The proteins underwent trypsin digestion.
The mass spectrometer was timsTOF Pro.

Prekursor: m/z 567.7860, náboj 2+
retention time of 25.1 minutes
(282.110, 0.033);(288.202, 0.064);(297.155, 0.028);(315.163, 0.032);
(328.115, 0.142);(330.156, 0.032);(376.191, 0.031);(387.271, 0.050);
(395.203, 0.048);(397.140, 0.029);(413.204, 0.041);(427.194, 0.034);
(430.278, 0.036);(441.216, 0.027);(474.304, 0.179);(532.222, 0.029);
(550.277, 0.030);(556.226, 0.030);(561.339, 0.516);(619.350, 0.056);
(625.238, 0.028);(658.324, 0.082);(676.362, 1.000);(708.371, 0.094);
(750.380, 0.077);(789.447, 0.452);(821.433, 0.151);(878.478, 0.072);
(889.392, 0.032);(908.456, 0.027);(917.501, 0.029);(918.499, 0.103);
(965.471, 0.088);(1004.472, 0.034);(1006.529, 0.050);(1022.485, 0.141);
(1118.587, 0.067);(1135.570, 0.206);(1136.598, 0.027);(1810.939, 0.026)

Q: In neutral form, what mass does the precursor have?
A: 1133.557 Da [(m/z − 1.00728) × 2].

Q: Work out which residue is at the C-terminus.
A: Arginine, symbol R.

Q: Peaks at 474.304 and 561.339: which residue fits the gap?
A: A gap of 87.035 fits serine (S), residue mass 87.032.

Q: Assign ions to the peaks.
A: {"288.202": "y2", "387.271": "y3", "474.304": "y4", "561.339": "y5", "676.362": "y6", "789.447": "y7", "918.499": "y8", "328.115": "b3-H2O", "556.226": "b5-H2O"}

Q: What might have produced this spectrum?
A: {"ESELDSSVIR": "very high, 99%"}